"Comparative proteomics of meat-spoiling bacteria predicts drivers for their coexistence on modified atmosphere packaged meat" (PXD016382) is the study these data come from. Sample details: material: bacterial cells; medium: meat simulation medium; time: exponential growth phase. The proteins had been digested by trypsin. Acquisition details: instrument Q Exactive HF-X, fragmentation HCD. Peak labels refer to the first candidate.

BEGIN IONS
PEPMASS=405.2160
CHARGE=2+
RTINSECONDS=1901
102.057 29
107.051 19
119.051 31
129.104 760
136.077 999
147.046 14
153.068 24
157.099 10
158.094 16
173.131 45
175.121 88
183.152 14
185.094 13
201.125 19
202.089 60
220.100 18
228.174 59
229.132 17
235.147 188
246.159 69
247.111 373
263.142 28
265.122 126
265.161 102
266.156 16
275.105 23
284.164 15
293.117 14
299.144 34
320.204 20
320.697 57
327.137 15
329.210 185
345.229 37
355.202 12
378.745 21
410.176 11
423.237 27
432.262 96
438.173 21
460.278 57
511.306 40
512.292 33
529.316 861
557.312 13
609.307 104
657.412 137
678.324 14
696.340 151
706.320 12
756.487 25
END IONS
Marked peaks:
175.121,y1
423.237,y3
609.307,y5
696.340,y6
201.125,b2
158.094,y1-17
678.324,y6-18
173.131,a2
102.057,imm. E
Rank 1: LSGETFR
Confidence: 0.90
Competing matches: none close
Mods: none
Monoisotopic mass: 808.4079 Da
Matched intensity: 10%
Bonds covered: 4 of 6
Measured neutral mass: 808.417 Da
Likely interfering peptide: EYYVKPSVAR, 3+, precursor 404.56. Ions: y2 246.159, b2 293.117, y3 345.229, y4 432.262, y5 529.316, y6 657.412, y7 756.487